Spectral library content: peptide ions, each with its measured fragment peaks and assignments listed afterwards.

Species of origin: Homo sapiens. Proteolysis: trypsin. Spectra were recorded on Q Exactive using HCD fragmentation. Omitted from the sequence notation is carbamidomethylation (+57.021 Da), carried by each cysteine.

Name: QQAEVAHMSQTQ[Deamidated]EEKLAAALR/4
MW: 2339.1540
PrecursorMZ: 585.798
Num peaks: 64
129.067 254
129.103 512
143.119 60
146.093 66
175.120 226 y1
195.077 96
199.181 149
201.088 214 int(AE)
201.124 77
209.104 156 int(AH)
212.104 153
223.072 65
227.176 158
239.115 96 b2-18
240.099 458 b2-17
240.136 177
269.108 65 int(HM)
294.109 77
300.157 65 int(AEV)
308.173 80 int(VAH)
311.136 203 b3-17
340.147 70 int(AHM)
359.241 116 y3
371.752 89 y7^2+
373.684 195 b7-18^2+
423.149 64
430.279 389 y4
439.199 125 b4-18
440.175 63 b4-17
474.232 80
484.310 77
491.795 57 y9-18^2+
501.317 999 y5
538.261 110 b5-18
571.960 196 y15^3+
581.296 183 precursor-18^4+
581.546 246 precursor-17^4+
595.639 121 y16^3+
604.334 58
609.301 281 b6-18
614.401 865 y6
615.840 114 y11^2+
628.662 149 y17^3+
661.792 80 b12-18^2+
665.672 68
671.365 74
671.679 70 y18^3+
695.357 205 y19^3+
723.386 257 y13^2+
726.316 125 b13-18^2+
732.375 70
733.375 175
742.497 267 y7
746.361 74 b7-18
788.906 286 y14^2+
790.832 79 b14-18^2+
832.445 119
857.438 121 y15^2+
871.542 127 y8
892.957 59 y16^2+
945.535 133
1000.583 109 y9
1129.621 61 y10
1230.675 77 y11
Match confidence: firm, 98%

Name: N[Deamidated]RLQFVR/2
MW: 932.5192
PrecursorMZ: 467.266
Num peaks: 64
129.103 398
130.087 124
131.118 190
136.076 960
147.113 117
152.071 112
157.109 81 y1-18
158.093 200 y1-17
169.134 97
173.129 138
175.120 999 y1
187.109 144
187.145 99
197.129 156
201.124 122
215.140 95
219.149 132
223.108 632
225.125 132
229.120 81
235.109 89
242.151 428
249.160 326
251.104 122
255.108 86 b2-17
259.141 88
265.083 101
276.136 98
276.169 99
283.094 94
288.205 83
303.215 327
304.162 307
322.189 85
341.194 93
387.202 107
401.736 170
402.227 209
404.225 212 y3-17
409.755 350 y6^2+
419.192 97
432.258 89
460.722 151
496.254 186 b4-17
513.278 94 b4
534.271 83
551.296 682
567.295 86
579.327 480
634.339 92
650.366 395
659.315 655
660.345 132 b5
662.406 93 y5
666.362 96
682.356 118
689.367 91
692.412 885
721.348 141
772.404 101
783.376 170
803.447 151
820.469 222
920.447 96
Match confidence: good, 90%

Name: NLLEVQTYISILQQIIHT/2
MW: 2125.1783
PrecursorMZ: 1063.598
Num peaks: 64
183.114 147 int(IS-18)
200.140 815 a2
201.124 93 int(IS)
211.108 96 b2-17
227.176 86 int(LL)
228.135 999 b2
239.115 195 y2-18
242.151 100 int(LQ)
243.135 401 int(LE)
251.152 76 int(IH)
257.125 510 y2
282.182 118
296.198 111
313.225 180 a3
323.208 148 b3-18
324.191 120 b3-17
329.184 78 int(VQT)
341.219 931 b3
352.200 124 y3-18
353.183 80
356.220 75 int(LLE)
357.180 135 int(EVQ)
370.209 322 y3
442.269 180 a4
452.250 79 b4-18
453.236 124 b4-17
456.246 86
470.263 904 b4
483.295 380 y4
541.337 97 a5
552.309 110 b5-17
569.332 261 b5
588.311 84
594.329 115 y5-17
596.374 92
611.354 228 y5
665.401 88
683.412 152
697.387 75 b6
716.362 144
721.403 104 y6-18
722.391 170 y6-17
739.413 201 y6
796.500 116
798.431 90 b7
852.495 421 y7
933.559 89
944.483 85 b8-17
947.530 101
965.581 160 y8
1052.613 565 y9
1057.584 80
1165.698 400 y10
1328.765 293 y11
1412.806 76
1429.806 395 y12
1539.864 115 y13-18
1540.862 300
1557.881 226 y13
1558.872 289 y13 isotope
1559.844 117
1639.917 77 y14-17
1656.925 175 y14
1785.979 142 y15
Match confidence: firm, 99%

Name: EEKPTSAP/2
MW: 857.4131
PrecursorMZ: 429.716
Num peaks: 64
129.103 836
143.119 173
153.103 96
155.119 122
171.114 287
181.098 120
187.109 429 y2
195.078 111
199.109 228
224.140 184
226.156 144
231.098 194 a2
240.134 100
240.171 114
241.083 170 b2-18
242.114 98
268.130 335 int(PTS-18)
286.140 275 int(PTS)
297.193 96
309.650 140
318.654 94
329.183 155
339.168 438
342.168 90
344.666 103
351.167 94
355.173 140
357.178 911 y4-18
369.177 469 b3-18
386.279 170
387.188 103 b3
395.194 191
414.236 92 int(KPTS)
438.199 335
440.215 357
440.260 162
456.209 178
458.222 131
466.231 109 b4-18
467.267 215
485.274 999
492.209 289
509.236 166
527.248 414
537.271 127
545.259 115
549.269 220
567.281 106 b5-18
575.281 106
591.274 176
600.341 167 y6
618.290 215
628.292 111
630.403 90
636.302 414
642.313 110
654.311 367 b6-18
672.314 99 b6
688.325 134
689.329 222
697.353 200
707.337 289
725.349 562 b7-18
743.359 269 b7
Match confidence: good, 95%